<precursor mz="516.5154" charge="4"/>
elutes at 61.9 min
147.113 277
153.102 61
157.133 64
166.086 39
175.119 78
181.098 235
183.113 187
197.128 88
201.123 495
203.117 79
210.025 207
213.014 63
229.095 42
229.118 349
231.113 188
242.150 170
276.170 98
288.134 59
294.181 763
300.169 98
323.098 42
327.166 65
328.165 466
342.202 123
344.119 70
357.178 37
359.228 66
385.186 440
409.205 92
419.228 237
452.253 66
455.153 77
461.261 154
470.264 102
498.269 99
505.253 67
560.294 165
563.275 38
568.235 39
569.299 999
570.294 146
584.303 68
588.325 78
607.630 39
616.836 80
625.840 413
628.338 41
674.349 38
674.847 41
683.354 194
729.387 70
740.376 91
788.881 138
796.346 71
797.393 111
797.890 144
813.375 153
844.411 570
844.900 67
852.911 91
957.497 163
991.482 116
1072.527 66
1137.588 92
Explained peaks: 147.113 = y1+, 201.123 = a2+, 229.118 = b2+, 242.150 = int. LQ, 276.170 = y2-H2O+, 294.181 = y2+, 342.202 = b3+, 344.119 = int. NND, 357.178 = int. DLQ, 409.205 = y3+, 452.253 = b4-H2O+, 461.261 = y7++, 470.264 = b4+, 560.294 = y9-H2O++, 569.299 = y9++, 584.303 = b5+, 616.836 = y10-H2O++, 625.840 = y10++, 674.349 = y11-H2O++, 674.847 = y11-NH3++, 683.354 = y11++, 740.376 = y12++, 788.881 = y13-NH3++, 796.346 = b7-NH3+, 797.393 = y13++, 797.890 = y13++ isotope, 813.375 = b7+, 852.911 = y14-NH3++, 1137.588 = y9+
Matches:
- LDLQNNDISELRKDDFK, probability 99%
Modified residues: none
Calculated monoisotopic mass: 2062.0331 Da
Matched intensity: 56%
Protein match: Biglycan (BGN, P21810)
Position in protein: 95-111
Taxon: Homo sapiens
Residues the ladder does not order: L1-D2, S9-E10, L11-D14

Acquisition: Species sampled: Homo sapiens. Conditions of this sample: material: lung tissue; clinical group: adjacent non-malignant lung tissue; method: nanoLC-MS/MS, Q Exactive Plus, data-dependent, label-free. Fragment ions were generated by HCD.